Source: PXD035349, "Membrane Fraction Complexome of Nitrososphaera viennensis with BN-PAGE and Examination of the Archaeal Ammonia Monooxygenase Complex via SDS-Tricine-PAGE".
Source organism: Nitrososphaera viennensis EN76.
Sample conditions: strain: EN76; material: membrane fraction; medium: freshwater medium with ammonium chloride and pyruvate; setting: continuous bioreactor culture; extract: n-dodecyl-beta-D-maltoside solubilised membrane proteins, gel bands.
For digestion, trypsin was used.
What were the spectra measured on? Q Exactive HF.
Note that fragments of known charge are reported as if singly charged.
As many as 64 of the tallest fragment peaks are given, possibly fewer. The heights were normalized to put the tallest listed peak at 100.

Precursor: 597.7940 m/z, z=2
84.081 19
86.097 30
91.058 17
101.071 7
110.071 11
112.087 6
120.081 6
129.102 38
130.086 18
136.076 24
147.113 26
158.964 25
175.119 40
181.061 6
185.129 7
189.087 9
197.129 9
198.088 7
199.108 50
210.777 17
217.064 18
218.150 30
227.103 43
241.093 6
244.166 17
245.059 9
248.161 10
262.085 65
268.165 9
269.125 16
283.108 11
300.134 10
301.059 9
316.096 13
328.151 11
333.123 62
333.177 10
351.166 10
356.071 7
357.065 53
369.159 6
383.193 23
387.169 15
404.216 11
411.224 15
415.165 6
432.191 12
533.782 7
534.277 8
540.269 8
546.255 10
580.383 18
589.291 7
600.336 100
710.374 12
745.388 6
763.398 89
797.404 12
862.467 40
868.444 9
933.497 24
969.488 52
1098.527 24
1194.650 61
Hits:
- M[Oxidation]NAVYPVADAK	0.99
Modifications: oxidation on M1
Chemical formula: C52H83N13O17S
Precursor mass error: -1.3 ppm
Explained intensity: 49%
Cleavages seen: 8 of 10
Order not shown by the fragments: M1-N2, P6-V7
Peak identities:
* 147.113 = y1
* 218.150 = y2
* 333.177 = y3
* 404.216 = y4
* 600.336 = y6
* 763.398 = y7
* 862.467 = y8
* 933.497 = y9
* 262.085 = b2
* 333.123 = b3
* 432.191 = b4
* 129.102 = y1-H2O
* 130.086 = y1-NH3
* 745.388 = y7-H2O
* 198.088 = b2-CH4SO
* 245.059 = b2-NH3
* 269.125 = b3-CH4SO
* 316.096 = b3-NH3
* 415.165 = b4-NH3
* 197.129 = PV internal
* 268.165 = PVA internal
* 383.193 = PVAD internal
* 84.081 = Imm-K-NH3
* 136.076 = Imm-Y